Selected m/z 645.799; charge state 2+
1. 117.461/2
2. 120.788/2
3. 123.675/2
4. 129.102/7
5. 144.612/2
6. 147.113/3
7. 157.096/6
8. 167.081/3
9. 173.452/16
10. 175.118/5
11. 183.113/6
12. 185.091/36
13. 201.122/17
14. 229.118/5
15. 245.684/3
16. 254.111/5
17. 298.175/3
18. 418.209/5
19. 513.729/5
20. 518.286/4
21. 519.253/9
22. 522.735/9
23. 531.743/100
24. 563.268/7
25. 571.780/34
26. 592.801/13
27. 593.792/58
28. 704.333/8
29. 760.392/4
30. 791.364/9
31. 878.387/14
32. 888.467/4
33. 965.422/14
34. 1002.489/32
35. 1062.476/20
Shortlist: {"EVPSSSGQTAGDR": "99%"}
Mods: none | Intensity explained: 56% | Bond coverage: 8 of 12 | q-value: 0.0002 | From protein: DnaD domain protein (ABID13_003905, A0AA41FF34) | Residues: 92-104 | Residues the ladder does not order: E1-V2, G7-Q8, A10-D12
Labelled peaks:
157.096 int. PS-CO
167.081 int. PS-H2O
175.118 y1
185.091 int. PS
201.122 a2
229.118 b2
298.175 a3
418.209 y4
519.253 y5
522.735 y11-H2O^2+
531.743 y11^2+
704.333 y7
791.364 y8
878.387 y9
965.422 y10
1062.476 y11

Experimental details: The sample: material: cell lysate; treatment: vehicle (DMSO); time: 4 h. Enzyme used for proteolysis: trypsin. Run on Orbitrap Fusion.